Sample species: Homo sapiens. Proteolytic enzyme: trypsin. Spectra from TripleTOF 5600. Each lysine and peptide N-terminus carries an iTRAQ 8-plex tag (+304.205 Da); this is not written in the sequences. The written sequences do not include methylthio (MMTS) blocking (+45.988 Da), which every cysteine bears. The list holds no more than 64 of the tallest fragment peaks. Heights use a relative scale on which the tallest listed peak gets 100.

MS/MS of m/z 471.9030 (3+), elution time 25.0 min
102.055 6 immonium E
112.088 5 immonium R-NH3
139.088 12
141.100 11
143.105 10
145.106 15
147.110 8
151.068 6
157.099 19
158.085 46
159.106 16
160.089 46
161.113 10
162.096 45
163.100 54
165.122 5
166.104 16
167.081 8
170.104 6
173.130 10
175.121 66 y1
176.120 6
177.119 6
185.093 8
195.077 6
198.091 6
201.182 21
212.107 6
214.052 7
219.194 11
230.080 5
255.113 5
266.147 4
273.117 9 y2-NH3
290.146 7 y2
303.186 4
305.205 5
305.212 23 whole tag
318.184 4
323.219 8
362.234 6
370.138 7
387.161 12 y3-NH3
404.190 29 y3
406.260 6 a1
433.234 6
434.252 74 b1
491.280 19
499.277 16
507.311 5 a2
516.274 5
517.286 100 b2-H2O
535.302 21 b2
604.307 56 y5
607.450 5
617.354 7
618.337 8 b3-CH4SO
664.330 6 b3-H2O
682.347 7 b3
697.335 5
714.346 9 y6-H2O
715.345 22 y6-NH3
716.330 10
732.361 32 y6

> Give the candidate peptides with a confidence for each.
ETM(ox)QSLNDR
Estimated confidence: high, 99%

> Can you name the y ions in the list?
y1, y2, y3, y5 and y6.

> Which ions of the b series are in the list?
b1, b2 and b3.

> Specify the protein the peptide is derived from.
Keratin, type I cytoskeletal 18 (KRT18, P05783), residues 82 to 90 (shared; other genes: 1).